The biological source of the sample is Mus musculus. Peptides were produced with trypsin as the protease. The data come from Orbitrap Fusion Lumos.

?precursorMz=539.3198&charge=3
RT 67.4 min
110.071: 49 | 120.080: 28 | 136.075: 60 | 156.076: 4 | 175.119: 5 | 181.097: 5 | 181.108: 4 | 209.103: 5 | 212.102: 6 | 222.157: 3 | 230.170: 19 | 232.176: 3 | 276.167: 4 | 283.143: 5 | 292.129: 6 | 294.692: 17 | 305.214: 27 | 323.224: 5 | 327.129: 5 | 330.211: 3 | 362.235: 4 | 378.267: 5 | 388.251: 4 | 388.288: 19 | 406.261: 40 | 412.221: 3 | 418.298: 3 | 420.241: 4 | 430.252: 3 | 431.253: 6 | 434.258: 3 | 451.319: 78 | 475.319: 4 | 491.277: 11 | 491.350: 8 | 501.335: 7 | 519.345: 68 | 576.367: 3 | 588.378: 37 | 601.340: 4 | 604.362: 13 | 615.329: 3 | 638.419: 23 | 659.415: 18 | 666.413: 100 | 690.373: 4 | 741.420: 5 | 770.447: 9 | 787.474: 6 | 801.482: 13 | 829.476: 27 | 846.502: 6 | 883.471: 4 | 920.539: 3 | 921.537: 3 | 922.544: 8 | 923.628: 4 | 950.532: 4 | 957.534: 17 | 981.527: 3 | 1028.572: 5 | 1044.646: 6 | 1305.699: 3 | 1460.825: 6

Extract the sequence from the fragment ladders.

Since the precursor at m/z 539.3198 has charge 3+, its neutral mass is 1614.938 Da.

Take water plus a proton (19.018) as the start and read the y series from the C-terminus:
y1 451.319: +432.301 = K(+304.21)
y2 588.378: +137.059 = H
y3 659.415: +71.037 = A
y4 787.474: +128.059 = Q
y5 950.532: +163.058 = Y
MH+ - last y ion: 665.41 = an unresolved gap

Beginning at a proton (1.007), read the b ions from the N-terminus:
b1 406.261: +405.254 = T with the terminal +304.21
b2 519.345: +113.084 = L/I
b3 666.413: +147.068 = F
b4 829.476: +163.063 = Y
b5 957.534: +128.058 = Q
b6 1028.572: +71.038 = A
Interval from the last b ion to the full peptide (MH+ less H2O): 569.36 = possibly H + K(+304.21)

The matched peptide is [+304.2071]-TLFYQAHK[+304.2071], calculated mass 1614.938 Da. Telling L from I takes more than these masses.

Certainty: confident
Interpreted peaks: 451.319: y1, 588.378: y2, 294.692: y2 2+, 659.415: y3, 330.211: y3 2+, 787.474: y4, 950.532: y5, 406.261: b1, 519.345: b2, 666.413: b3, 829.476: b4, 957.534: b5, 1028.572: b6, 770.447: y4-NH3, 501.335: b2-H2O, 378.267: a1, 491.350: a2, 638.419: a3, 801.482: a4, 181.108: internal AH-CO, 209.103: internal AH, 292.129: internal YQ, 110.071: imm H, 120.080: imm F, 136.075: imm Y, 305.214: intact tag